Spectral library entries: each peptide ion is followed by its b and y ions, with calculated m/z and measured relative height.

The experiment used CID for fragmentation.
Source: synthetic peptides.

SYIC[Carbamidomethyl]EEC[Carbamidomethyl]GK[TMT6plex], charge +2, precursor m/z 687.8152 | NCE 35
```text
251.103 (13) = b2
364.187 (11) = b3
376.276 (24) = y1
426.210 (1) = y5++
433.297 (73) = y2
506.225 (64) = y6++
524.217 (10) = b4
562.768 (100) = y7++
593.328 (83) = y3
644.299 (22) = y8++
653.260 (23) = b5
722.370 (66) = y4
782.303 (22) = b6
851.413 (52) = y5
942.333 (17) = b7
999.355 (7) = b8
1011.444 (53) = y6
1124.528 (4) = y7
```

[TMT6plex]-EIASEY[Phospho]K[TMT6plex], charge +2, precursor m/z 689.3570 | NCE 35
```text
359.213 (86) = b1
376.276 (86) = y1
418.194 (33) = y4++
453.712 (4) = y5++
472.297 (78) = b2
510.254 (5) = y6++
543.334 (73) = b3
619.305 (46) = y2
630.366 (36) = b4
748.348 (5) = y3
759.409 (35) = b5
835.380 (85) = y4
906.417 (100) = y5
1002.438 (21) = b6
1019.501 (55) = y6
```

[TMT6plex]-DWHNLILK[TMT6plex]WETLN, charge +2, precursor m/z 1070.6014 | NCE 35
```text
345.197 (16) = b1
531.276 (10) = b2
662.314 (1) = y5
668.335 (14) = b3
739.948 (51) = b8++
782.378 (20) = b4
805.467 (1) = y11++
832.987 (39) = b9++
895.462 (28) = b5
897.509 (100) = b10++
948.033 (35) = b11++
1004.575 (78) = b12++
1008.546 (38) = b6
1019.572 (16) = y6
1121.630 (22) = b7
1132.656 (18) = y7
1245.740 (12) = y8
1358.824 (7) = y9
1472.867 (10) = y10
1478.888 (8) = b8
1609.926 (4) = y11
1664.968 (2) = b9
1796.006 (7) = y12
1895.058 (1) = b11
```

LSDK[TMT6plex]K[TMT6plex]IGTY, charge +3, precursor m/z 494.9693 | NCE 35
```text
182.081 (15) = y1
201.123 (1) = b2
283.129 (9) = y2
316.150 (1) = b3
337.208 (5) = b4++
340.150 (9) = y3
405.750 (3) = y5++
453.234 (10) = y4
515.837 (59) = b5++
572.379 (100) = b6++
584.379 (6) = y6++
600.889 (36) = b7++
641.892 (13) = y7++
651.413 (27) = b8++
685.408 (6) = y8++
810.492 (4) = y5
```

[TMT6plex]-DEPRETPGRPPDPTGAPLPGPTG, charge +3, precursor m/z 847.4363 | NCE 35
```text
274.140 (3) = y3
345.197 (3) = b1
428.214 (18) = y5
428.722 (3) = b5++
474.240 (6) = b2
634.333 (4) = b9++
638.351 (2) = y7
731.386 (1) = b11++
766.409 (4) = y9
788.899 (100) = b12++
916.460 (2) = b15++
951.979 (7) = b16++
964.510 (23) = y11
1000.505 (2) = b17++
1034.035 (22) = y21++
1057.047 (91) = b18++
1098.556 (3) = y22++
1105.574 (1) = b19++
1134.084 (15) = b20++
1273.642 (1) = y14
1576.792 (2) = b12
```

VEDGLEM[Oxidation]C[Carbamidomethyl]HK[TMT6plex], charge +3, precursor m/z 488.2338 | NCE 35
```text
229.118 (9) = b2
344.145 (2) = b3
410.704 (2) = y4++
475.225 (8) = y5++
514.251 (1) = b5
531.767 (2) = y6++
560.278 (13) = y7++
617.792 (100) = y8++
673.365 (4) = y3
682.313 (13) = y9++
```

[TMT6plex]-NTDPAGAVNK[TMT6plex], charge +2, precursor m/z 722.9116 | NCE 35
```text
344.213 (3) = b1
359.226 (2) = y5++
376.276 (17) = y1
394.745 (11) = y6++
443.271 (2) = y7++
445.261 (5) = b2
490.319 (10) = y2
500.785 (1) = y8++
551.309 (2) = y9++
560.288 (100) = b3
589.387 (12) = y3
657.341 (7) = b4
660.424 (7) = y4
717.446 (4) = y5
785.399 (1) = b6
788.483 (3) = y6
856.436 (4) = b7
885.536 (97) = y7
955.505 (4) = b8
1000.562 (4) = y8
1069.548 (5) = b9
1101.610 (4) = y9
```

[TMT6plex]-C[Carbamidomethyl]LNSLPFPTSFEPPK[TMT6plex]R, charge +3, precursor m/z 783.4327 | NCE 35
```text
315.218 (8) = y3++
363.745 (77) = y4++
390.201 (15) = b1
428.266 (5) = y5++
501.800 (5) = y6++
503.285 (8) = b2
532.377 (8) = y2
545.316 (13) = y7++
595.840 (8) = y8++
617.328 (21) = b3
629.430 (10) = y3
644.367 (72) = y9++
704.360 (49) = b4
717.901 (15) = y10++
726.482 (67) = y4
766.427 (100) = y11++
817.444 (62) = b5
822.969 (13) = y12++
855.525 (13) = y5
866.485 (18) = y13++
914.497 (15) = b6
923.507 (18) = y14++
980.049 (26) = y15++
1002.593 (15) = y6
1061.565 (38) = b7
1087.590 (26) = b15++
1089.625 (13) = y7
1190.673 (8) = y8
1287.726 (26) = y9
1434.794 (3) = y10
1531.847 (10) = y11
1622.809 (10) = b12
```